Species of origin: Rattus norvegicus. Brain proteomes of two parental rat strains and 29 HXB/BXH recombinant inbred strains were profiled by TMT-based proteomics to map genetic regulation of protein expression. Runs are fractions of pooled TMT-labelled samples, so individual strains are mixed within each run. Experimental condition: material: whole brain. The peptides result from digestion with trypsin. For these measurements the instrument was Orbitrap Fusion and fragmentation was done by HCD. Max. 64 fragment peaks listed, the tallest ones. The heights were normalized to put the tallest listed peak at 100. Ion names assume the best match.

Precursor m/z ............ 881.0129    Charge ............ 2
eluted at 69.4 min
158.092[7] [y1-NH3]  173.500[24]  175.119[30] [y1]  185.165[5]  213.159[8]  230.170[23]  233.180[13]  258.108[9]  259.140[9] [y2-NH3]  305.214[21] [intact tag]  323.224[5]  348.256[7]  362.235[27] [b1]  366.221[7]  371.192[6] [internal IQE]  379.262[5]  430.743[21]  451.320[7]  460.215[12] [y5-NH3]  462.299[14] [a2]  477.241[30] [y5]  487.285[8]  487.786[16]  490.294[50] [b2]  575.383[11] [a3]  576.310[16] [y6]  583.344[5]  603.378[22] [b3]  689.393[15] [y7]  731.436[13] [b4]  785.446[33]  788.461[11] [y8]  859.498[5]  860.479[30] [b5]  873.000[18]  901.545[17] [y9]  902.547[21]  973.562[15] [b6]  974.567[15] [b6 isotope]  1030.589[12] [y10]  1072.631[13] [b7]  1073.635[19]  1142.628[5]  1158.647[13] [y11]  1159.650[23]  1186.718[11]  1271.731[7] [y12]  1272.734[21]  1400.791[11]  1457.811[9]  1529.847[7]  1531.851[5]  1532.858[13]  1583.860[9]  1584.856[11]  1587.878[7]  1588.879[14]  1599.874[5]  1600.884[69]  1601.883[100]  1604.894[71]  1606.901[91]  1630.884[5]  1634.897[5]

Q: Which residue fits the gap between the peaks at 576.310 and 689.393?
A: Here the gap is 113.083, a match for leucine or isoleucine (L/I) with its residue mass of 113.084.

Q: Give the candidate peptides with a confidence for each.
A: [+304.2071]-GQIQEIVLVGGSTR
Confidence in the match: 0.99

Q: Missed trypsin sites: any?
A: There are none.

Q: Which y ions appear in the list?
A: y1, y5, y6, y7, y8, y9, y10, y11 and y12.

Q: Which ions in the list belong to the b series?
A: b1, b2, b3, b4, b5, b6 and b7.